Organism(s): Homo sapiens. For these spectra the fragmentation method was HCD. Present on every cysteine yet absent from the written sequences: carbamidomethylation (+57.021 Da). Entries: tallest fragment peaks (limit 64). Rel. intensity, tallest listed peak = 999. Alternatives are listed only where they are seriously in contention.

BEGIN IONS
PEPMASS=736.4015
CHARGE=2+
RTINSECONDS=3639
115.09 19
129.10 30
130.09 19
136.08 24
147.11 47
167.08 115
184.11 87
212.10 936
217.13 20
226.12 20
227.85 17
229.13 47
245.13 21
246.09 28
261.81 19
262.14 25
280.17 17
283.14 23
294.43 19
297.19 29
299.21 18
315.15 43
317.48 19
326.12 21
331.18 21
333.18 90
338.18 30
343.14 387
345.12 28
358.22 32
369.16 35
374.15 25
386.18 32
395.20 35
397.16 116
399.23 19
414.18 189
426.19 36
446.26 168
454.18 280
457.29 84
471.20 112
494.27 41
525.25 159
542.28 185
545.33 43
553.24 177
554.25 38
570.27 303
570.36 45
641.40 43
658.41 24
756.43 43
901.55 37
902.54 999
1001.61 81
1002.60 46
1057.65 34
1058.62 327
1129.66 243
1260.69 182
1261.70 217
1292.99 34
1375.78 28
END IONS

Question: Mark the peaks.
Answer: y1 at 147.11, y2 at 262.14, y3 at 333.18, y4 at 446.26, y5 at 545.33, y6 at 658.41, y8 at 902.54, y9 at 1001.61, y10 at 1058.62, y11 at 1129.66, y12 at 1260.69, b2 at 212.10, b3 at 343.14, b4 at 414.18, b5 at 471.20, b6 at 570.27, y1-H2O at 129.10, y1-NH3 at 130.09, b3-NH3 at 326.12, b4-NH3 at 397.16, b5-NH3 at 454.18, b6-NH3 at 553.24, a2 at 184.11, a3 at 315.15, a4 at 386.18, a6 at 542.28, PF-CO internal at 217.13, PF internal at 245.13, NM internal at 246.09, PFL internal at 358.22, NMAG internal at 374.15, VLAN(+0.98) internal at 399.23, PFLVLA internal at 641.40, y12 13C at 1261.70

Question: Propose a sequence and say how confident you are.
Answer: PNMAGVPFLVLAN(+0.98)K
Estimated confidence: very high